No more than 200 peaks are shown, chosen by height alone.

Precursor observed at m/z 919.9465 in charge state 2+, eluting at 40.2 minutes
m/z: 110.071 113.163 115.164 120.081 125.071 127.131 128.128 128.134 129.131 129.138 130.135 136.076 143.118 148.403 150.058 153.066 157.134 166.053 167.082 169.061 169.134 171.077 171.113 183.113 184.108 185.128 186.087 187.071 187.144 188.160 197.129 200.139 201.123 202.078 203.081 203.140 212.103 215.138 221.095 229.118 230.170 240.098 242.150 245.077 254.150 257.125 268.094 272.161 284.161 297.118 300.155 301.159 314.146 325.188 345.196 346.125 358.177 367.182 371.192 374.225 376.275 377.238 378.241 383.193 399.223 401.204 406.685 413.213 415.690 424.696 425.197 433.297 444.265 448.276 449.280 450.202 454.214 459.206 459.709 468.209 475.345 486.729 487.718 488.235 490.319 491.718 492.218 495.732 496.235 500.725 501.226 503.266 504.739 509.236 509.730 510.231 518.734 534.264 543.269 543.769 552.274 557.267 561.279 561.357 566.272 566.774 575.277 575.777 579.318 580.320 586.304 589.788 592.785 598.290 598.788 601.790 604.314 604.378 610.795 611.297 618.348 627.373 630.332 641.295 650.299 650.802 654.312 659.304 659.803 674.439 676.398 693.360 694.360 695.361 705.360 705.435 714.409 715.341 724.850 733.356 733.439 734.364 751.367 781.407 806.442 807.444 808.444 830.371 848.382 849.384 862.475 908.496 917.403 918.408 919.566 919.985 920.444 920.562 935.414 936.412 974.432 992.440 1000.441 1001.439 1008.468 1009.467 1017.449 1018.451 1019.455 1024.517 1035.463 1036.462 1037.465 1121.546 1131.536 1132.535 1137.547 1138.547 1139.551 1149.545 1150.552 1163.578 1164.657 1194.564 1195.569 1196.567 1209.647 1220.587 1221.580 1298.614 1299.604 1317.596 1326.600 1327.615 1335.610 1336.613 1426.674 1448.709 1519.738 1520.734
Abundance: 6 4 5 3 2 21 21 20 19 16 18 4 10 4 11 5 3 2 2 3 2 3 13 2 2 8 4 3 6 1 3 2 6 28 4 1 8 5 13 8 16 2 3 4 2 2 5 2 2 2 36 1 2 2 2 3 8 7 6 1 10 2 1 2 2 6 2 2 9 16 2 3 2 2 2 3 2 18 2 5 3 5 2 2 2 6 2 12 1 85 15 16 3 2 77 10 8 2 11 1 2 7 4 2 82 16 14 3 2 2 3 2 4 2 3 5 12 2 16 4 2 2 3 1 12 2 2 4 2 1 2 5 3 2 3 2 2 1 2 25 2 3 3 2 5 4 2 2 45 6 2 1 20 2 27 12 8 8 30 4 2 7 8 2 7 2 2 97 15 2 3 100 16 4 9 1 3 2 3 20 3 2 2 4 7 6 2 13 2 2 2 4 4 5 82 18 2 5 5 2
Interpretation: (+229.16)-SGETEDSTIADLAVAM
Confidence in the match: 0.99
Modifications: a TMT 6/10/11-plex tag on the N-terminus; Formula: C73[13C]4H128N17[15N]O31S; Monoisotopic mass: 1837.8818 Da; Intensity explained: 51%; Cleavages seen: 13 of 15; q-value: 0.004; Measured neutral mass: 1837.878 Da; Peptide ends: one end was not made by the enzyme; Order taken from the database: S1-G2, L12-A13
Fragment matches: {"127.131": "reporter ion", "128.128": "reporter ion", "128.134": "reporter ion", "129.131": "reporter ion", "129.138": "reporter ion", "130.135": "reporter ion", "143.118": "internal AV-CO", "150.058": "y(1)", "157.134": "internal IA-CO", "169.061": "internal GE-H2O", "171.113": "internal AV", "185.128": "internal IA", "187.071": "internal GE", "187.144": "internal TI-CO", "197.129": "internal TI-H2O", "201.123": "internal DL-CO", "215.138": "internal TI", "221.095": "y(2)", "229.118": "internal DL", "230.170": "tag ion", "242.150": "internal AVA", "245.077": "internal ED", "300.155": "internal IAD", "301.159": "internal IAD isotope", "346.125": "internal TED", "371.192": "internal ADLA", "374.225": "b(2)", "399.223": "internal DLAV", "401.204": "internal TIAD", "503.266": "b(3)", "586.304": "b(4)-H2O", "604.314": "b(4)", "705.360": "a(5)", "715.341": "b(5)-H2O", "733.356": "b(5)", "734.364": "b(5) isotope", "830.371": "b(6)-H2O", "848.382": "b(6)", "849.384": "b(6) isotope", "917.403": "b(7)-H2O", "918.408": "b(7)-H2O isotope", "935.414": "b(7)", "936.412": "b(7) isotope", "1008.468": "a(8)", "1009.467": "a(8) isotope", "1018.451": "b(8)-H2O", "1019.455": "b(8)-H2O isotope", "1036.462": "b(8)", "1037.465": "b(8) isotope", "1121.546": "a(9)", "1131.536": "b(9)-H2O", "1132.535": "b(9)-H2O isotope", "1149.545": "b(9)", "1150.552": "b(9) isotope", "1220.587": "b(10)", "1221.580": "b(10) isotope", "1317.596": "b(11)-H2O", "1335.610": "b(11)", "1336.613": "b(11) isotope", "1519.738": "b(13)", "1520.734": "b(13) isotope"}

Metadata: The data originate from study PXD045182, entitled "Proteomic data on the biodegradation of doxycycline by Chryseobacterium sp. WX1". The specimen is from Chryseobacterium sp. P567. Experimental condition: strain: WX1; material: cells; time: 24 h; medium: doxycycline degradation medium. Proteins were subjected to digestion with trypsin. Fragmentation by HCD; spectra measured on Orbitrap Exploris 480.